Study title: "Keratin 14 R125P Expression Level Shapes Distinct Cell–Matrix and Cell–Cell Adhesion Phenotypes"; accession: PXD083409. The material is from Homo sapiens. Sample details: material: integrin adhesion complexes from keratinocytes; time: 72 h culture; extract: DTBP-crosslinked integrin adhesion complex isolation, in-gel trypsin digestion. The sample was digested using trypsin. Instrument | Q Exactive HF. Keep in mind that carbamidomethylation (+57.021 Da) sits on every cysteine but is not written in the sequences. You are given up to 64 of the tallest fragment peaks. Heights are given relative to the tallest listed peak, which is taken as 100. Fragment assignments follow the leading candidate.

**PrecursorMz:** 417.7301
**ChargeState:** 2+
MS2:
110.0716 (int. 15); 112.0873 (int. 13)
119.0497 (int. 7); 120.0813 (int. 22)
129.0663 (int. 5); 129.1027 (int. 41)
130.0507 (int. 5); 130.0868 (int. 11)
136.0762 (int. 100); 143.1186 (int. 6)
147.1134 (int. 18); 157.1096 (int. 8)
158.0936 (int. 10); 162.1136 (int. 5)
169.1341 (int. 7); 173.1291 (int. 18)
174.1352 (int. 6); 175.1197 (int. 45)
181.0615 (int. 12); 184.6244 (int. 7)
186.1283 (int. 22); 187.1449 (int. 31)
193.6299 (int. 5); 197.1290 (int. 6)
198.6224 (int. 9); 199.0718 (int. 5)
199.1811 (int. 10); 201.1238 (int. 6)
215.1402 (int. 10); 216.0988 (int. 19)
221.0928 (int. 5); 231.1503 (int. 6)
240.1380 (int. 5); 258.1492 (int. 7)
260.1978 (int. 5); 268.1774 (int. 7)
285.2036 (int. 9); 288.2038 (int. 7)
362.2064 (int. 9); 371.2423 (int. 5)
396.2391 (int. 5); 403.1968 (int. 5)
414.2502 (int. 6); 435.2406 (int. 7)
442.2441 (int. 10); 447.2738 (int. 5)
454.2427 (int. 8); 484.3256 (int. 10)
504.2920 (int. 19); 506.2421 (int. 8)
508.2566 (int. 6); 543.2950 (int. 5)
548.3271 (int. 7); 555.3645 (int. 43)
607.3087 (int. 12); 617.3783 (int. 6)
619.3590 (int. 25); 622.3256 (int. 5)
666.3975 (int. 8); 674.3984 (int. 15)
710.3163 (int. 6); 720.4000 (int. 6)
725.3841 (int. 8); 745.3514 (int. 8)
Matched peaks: 175.1197 -> y1 +R; 288.2038 -> y2 +L; 548.3271 -> y4 +M(ox)L; 619.3590 -> y5 +A; 129.0663 -> b2 +GA; 216.0988 -> b3 +S; 157.1096 -> y1-H2O; 158.0936 -> y1-NH3; 484.3256 -> y4-CH4SO; 555.3645 -> y5-CH4SO; 112.0873 -> imm. R-NH3
Plausible peptides:
#1 GASAM(ox)LLR | fairly high
Elemental formula: C34H63N11O11S
Monoisotopic mass: 833.4429 Da
Share of listed intensity explained: 24%
Cleavages seen: 5 of 7
Measured neutral mass: 833.446 Da
Residues whose order the peaks leave open: G1-A2, M5-L6